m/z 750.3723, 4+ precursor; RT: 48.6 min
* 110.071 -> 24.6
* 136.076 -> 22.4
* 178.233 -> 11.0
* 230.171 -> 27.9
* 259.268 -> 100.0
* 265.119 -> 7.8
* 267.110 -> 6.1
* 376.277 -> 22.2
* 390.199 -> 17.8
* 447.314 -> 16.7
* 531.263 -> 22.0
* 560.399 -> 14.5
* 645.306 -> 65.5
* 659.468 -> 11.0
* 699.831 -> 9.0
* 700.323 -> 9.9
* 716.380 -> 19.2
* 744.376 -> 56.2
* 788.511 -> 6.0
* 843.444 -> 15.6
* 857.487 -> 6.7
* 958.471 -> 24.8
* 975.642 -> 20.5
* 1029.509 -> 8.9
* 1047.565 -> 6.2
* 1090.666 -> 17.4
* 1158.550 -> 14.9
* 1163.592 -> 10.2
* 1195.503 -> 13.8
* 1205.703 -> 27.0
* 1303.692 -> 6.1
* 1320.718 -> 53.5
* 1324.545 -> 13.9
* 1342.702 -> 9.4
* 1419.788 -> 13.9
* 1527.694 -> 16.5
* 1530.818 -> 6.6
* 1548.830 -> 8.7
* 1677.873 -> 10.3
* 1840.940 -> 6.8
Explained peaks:
- 376.277: y1 +K[+229.1629]
- 975.642: y4 +QNK[+229.1629]
- 1090.666: y5 +D
- 1205.703: y6 +D
- 1320.718: y7 +N[+0.9840]
- 1419.788: y8 +V
- 1548.830: y9 +E
- 1677.873: y10 +E
- 1840.940: y11 +Y
- 531.263: b3 +[+229.1629]-ADD
- 645.306: b4 +N
- 744.376: b5 +V
- 843.444: b6 +V
- 958.471: b7 +D
- 1029.509: b8 +A
- 1158.550: b9 +E
- 1303.692: y7-17
- 1530.818: y9-18
- 716.380: a5
- 136.076: imm(Y)
- 230.171: tag ion
Ranking:
1) [+229.1629]-ADDNVVDAEYEEVN[+0.9840]DDQNK[+229.1629]K[+229.1629]: 0.98
Modifications: a TMT 6/10/11-plex tag on the N-terminus, deamidation on N14, a TMT 6/10/11-plex tag on K19 and a TMT 6/10/11-plex tag on K20; Bonds covered: 15 of 19; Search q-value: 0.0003; Source protein: Chaperone protein DnaK (dnaK, P17820); Location: 592-611; Neutral mass: 2997.460 Da

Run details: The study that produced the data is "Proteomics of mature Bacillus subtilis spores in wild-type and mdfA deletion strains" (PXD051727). Sample: Bacillus subtilis PY79. Sample details: strain: PY79; material: mature spores; extract: high pH reversed-phase peptide fraction; fraction: 1. Proteolysis: trypsin. For these measurements the instrument was Orbitrap Fusion.